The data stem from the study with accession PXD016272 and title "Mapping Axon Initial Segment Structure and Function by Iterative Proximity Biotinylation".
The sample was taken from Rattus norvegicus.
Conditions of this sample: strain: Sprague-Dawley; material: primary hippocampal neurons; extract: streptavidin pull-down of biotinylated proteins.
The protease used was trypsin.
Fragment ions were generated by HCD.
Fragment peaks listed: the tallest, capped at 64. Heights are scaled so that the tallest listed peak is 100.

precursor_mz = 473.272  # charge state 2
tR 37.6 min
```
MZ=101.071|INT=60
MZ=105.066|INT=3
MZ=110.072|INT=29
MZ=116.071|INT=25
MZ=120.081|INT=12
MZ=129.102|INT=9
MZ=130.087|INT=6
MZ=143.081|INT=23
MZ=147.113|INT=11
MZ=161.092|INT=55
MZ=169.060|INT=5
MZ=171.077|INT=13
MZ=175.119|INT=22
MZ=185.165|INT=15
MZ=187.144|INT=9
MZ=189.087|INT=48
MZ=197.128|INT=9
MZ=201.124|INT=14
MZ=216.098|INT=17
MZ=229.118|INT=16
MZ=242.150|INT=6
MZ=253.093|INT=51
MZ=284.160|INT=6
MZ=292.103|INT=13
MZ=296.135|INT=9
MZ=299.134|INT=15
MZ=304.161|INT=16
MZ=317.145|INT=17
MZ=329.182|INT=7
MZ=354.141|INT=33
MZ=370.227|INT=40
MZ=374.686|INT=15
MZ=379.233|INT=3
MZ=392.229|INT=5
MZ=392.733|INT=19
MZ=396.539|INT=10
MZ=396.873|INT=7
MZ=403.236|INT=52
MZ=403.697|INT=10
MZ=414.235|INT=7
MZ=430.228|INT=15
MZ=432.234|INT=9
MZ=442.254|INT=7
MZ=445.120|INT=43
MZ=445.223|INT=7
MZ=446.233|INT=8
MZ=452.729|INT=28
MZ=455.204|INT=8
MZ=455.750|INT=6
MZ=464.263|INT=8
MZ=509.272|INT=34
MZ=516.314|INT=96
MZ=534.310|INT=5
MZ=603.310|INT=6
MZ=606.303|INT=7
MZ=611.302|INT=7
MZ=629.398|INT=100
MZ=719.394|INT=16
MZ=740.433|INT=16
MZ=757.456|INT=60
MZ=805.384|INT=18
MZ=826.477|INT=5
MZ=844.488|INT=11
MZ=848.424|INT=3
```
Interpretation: TSQLIVER
Match probability: 99%
Intensity explained: 53%; Bond coverage: 6 of 7; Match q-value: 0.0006; Protein: Synaptobrevin homolog YKT6 (Ykt6, Q5EGY4); Protein positions: 43-50; Species: Rattus norvegicus; Termini: one end was not made by the enzyme; Order not fixed by the main ion series: I5-V6
What each peak is:
```
MZ=101.071|INT=60 "Imm-Q"
MZ=105.066|INT=3 "?"
MZ=110.072|INT=29 "?"
MZ=116.071|INT=25 "?"
MZ=120.081|INT=12 "?"
MZ=129.102|INT=9 "?"
MZ=130.087|INT=6 "?"
MZ=143.081|INT=23 "?"
MZ=147.113|INT=11 "?"
MZ=161.092|INT=55 "a2+"
MZ=169.060|INT=5 "?"
MZ=171.077|INT=13 "b2-H2O+"
MZ=175.119|INT=22 "y1+"
MZ=185.165|INT=15 "?"
MZ=187.144|INT=9 "?"
MZ=189.087|INT=48 "b2+"
MZ=197.128|INT=9 "?"
MZ=201.124|INT=14 "int(VE-CO)"
MZ=216.098|INT=17 "int(SQ)"
MZ=229.118|INT=16 "int(VE)"
MZ=242.150|INT=6 "int(QL)"
MZ=253.093|INT=51 "?"
MZ=284.160|INT=6 "?"
MZ=292.103|INT=13 "?"
MZ=296.135|INT=9 "?"
MZ=299.134|INT=15 "b3-H2O+"
MZ=304.161|INT=16 "y2+"
MZ=317.145|INT=17 "b3+"
MZ=329.182|INT=7 "int(SQL)"
MZ=354.141|INT=33 "?"
MZ=370.227|INT=40 "y6-H2O++"
MZ=374.686|INT=15 "?"
MZ=379.233|INT=3 "y6++"
MZ=392.229|INT=5 "?"
MZ=392.733|INT=19 "?"
MZ=396.539|INT=10 "?"
MZ=396.873|INT=7 "?"
MZ=403.236|INT=52 "?"
MZ=403.697|INT=10 "?"
MZ=414.235|INT=7 "y7-NH3++"
MZ=430.228|INT=15 "b4+"
MZ=432.234|INT=9 "?"
MZ=442.254|INT=7 "?"
MZ=445.120|INT=43 "?"
MZ=445.223|INT=7 "?"
MZ=446.233|INT=8 "?"
MZ=452.729|INT=28 "?"
MZ=455.204|INT=8 "?"
MZ=455.750|INT=6 "?"
MZ=464.263|INT=8 "precursor-H2O++"
MZ=509.272|INT=34 "?"
MZ=516.314|INT=96 "y4+"
MZ=534.310|INT=5 "?"
MZ=603.310|INT=6 "?"
MZ=606.303|INT=7 "?"
MZ=611.302|INT=7 "?"
MZ=629.398|INT=100 "y5+"
MZ=719.394|INT=16 "?"
MZ=740.433|INT=16 "y6-NH3+"
MZ=757.456|INT=60 "y6+"
MZ=805.384|INT=18 "?"
MZ=826.477|INT=5 "y7-H2O+"
MZ=844.488|INT=11 "y7+"
MZ=848.424|INT=3 "?"
```